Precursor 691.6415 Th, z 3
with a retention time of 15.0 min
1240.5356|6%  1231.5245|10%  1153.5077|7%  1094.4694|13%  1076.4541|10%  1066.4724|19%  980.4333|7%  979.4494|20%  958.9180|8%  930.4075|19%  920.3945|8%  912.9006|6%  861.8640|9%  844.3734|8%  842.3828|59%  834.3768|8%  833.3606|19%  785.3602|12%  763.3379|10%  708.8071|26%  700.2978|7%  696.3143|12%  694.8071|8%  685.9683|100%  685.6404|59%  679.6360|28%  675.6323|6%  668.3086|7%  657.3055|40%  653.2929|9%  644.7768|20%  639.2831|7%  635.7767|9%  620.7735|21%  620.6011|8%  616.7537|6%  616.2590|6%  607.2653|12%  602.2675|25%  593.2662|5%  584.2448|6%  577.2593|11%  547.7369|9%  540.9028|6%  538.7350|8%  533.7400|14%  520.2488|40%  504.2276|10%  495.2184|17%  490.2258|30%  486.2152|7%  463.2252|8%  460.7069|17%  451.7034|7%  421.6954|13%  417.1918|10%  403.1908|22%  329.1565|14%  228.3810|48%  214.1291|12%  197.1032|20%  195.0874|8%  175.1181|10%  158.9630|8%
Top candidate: GRHGSGSGHSSSHGQHGSGSGR
How sure: very strong
Close rivals: n/a
PTMs: none; Molecular formula: C78H121N37O31; Mass error: -0.1 ppm; Intensity explained: 73%; Bonds covered: 13 of 21; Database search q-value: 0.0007; Precursor neutral mass: 2071.903 Da; Order not shown by the fragments: G1-R2, G4-G8, S18-G21
Marked peaks:
1240.5356|6%[y(13)]  1231.5245|10%[b(13)]  1153.5077|7%[y(12)]  1094.4694|13%[b(12)]  1076.4541|10%[b(12)-H2O]  1066.4724|19%[y(11)]  980.4333|7%[unassigned]  979.4494|20%[y(10)]  958.9180|8%[unassigned]  930.4075|19%[unassigned]  920.3945|8%[b(10)]  912.9006|6%[unassigned]  861.8640|9%[y(19)^2]  844.3734|8%[unassigned]  842.3828|59%[y(9)]  834.3768|8%[unassigned]  833.3606|19%[unassigned]  785.3602|12%[y(8)]  763.3379|10%[unassigned]  708.8071|26%[b(15)^2]  700.2978|7%[b(15)-NH3^2]  696.3143|12%[b(8)]  694.8071|8%[unassigned]  685.9683|100%[prec-NH3^3]  685.6404|59%[prec-H2O^3]  679.6360|28%[unassigned]  675.6323|6%[unassigned]  668.3086|7%[unassigned]  657.3055|40%[y(7)]  653.2929|9%[unassigned]  644.7768|20%[b(14)^2]  639.2831|7%[unassigned]  635.7767|9%[b(14)-H2O^2]  620.7735|21%[y(13)^2]  620.6011|8%[y(20)^3]  616.7537|6%[unassigned]  616.2590|6%[b(13)^2]  607.2653|12%[b(13)-H2O^2]  602.2675|25%[unassigned]  593.2662|5%[unassigned]  584.2448|6%[unassigned]  577.2593|11%[y(12)^2]  547.7369|9%[b(12)^2]  540.9028|6%[unassigned]  538.7350|8%[b(12)-H2O^2]  533.7400|14%[y(11)^2]  520.2488|40%[y(6)]  504.2276|10%[b(11)^2]  495.2184|17%[b(11)-H2O^2]  490.2258|30%[y(10)^2]  486.2152|7%[unassigned]  463.2252|8%[y(5)]  460.7069|17%[b(10)^2]  451.7034|7%[b(10)-H2O^2]  421.6954|13%[y(9)^2]  417.1918|10%[b(9)^2]  403.1908|22%[unassigned]  329.1565|14%[y(7)^2]  228.3810|48%[unassigned]  214.1291|12%[b(2)]  197.1032|20%[b(2)-NH3]  195.0874|8%[int HG]  175.1181|10%[y(1)]  158.9630|8%[unassigned]

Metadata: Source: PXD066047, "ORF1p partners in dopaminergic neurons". Organisms in this study: Homo sapiens and Mus musculus. Conditions of this sample: material: differentiated dopaminergic neurons. Digestion of the proteins employed trypsin. Acquisition: HCD on Orbitrap Exploris 480.